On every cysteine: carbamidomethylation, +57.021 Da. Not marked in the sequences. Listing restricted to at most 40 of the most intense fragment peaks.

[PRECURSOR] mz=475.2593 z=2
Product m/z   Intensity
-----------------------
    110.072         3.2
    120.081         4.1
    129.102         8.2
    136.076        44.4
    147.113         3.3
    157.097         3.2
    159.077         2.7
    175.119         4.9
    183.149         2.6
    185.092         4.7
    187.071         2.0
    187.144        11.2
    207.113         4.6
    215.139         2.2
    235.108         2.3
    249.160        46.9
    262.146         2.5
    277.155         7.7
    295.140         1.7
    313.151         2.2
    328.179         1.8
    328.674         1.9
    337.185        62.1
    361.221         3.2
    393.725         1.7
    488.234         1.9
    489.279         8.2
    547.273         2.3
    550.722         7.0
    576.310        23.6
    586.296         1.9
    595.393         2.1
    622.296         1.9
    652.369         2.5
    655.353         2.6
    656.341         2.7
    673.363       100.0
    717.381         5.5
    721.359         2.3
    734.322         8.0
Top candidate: YLPSQVSR (99%)
PTMs: none | Molecular formula: C42H68N12O13 | Matched intensity: 79% | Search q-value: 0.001 | Precursor neutral mass: 948.504 Da | Order taken from the database: V6-S7
Labelled peaks: 136.076 imm(Y) | 157.097 internal PS-CO | 175.119 y1 | 185.092 internal PS | 249.160 a2 | 277.155 b2 | 295.140 internal PSQ-H2O | 313.151 internal PSQ | 328.179 y6-H2O²⁺ | 328.674 y6-NH3²⁺ | 337.185 y6²⁺ | 361.221 y3 | 393.725 y7²⁺ | 489.279 y4 | 576.310 y5 | 655.353 y6-H2O | 656.341 y6-NH3 | 673.363 y6

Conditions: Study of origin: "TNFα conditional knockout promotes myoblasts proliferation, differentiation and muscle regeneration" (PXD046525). The sample was obtained from Mus musculus. Conditions of this sample: material: primary myoblasts; genotype: floxed control (Tnf flox); time: 2 days differentiation; extract: cytoplasmic protein fraction. Cleaved with trypsin. Fragmentation was carried out by HCD, with Orbitrap Exploris 480 as the instrument.